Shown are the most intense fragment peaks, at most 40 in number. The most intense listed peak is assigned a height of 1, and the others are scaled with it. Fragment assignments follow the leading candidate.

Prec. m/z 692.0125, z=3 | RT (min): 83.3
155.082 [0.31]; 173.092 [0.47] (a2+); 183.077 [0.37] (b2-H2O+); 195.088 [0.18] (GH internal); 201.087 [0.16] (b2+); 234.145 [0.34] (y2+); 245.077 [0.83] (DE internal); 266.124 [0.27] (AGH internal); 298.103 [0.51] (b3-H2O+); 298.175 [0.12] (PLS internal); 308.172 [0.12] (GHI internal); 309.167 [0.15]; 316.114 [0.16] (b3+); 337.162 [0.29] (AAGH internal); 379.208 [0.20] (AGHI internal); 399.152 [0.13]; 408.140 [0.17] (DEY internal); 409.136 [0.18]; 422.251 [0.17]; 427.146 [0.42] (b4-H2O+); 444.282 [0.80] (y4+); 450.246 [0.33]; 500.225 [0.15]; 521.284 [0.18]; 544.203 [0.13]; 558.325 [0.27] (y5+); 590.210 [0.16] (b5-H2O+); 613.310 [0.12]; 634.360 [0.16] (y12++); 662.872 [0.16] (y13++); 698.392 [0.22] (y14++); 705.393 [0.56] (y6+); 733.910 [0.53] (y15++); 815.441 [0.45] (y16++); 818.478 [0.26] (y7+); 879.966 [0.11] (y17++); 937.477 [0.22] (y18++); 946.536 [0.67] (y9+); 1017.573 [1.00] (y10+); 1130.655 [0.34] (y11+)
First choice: EADEYAAGHIAGALFNPLSK
P(correct): 0.99
Alternative assignments: -
Formula: C93H140N24O30
Precursor mass error: -0.5 ppm
Intensity explained: 85%
Bonds covered: 15 of 19
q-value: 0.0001
Neutral mass: 2073.016 Da
Stretches of unproven order: E1-A2, G12-A13, P17-L18, S19-K20

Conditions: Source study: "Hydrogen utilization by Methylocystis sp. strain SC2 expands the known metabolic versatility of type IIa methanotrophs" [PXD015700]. The biological source of the sample is Methylocystis hydrogenophila. Conditions of this sample: strain: SC2; material: cells. Digest: trypsin. Instrument used: Q Exactive.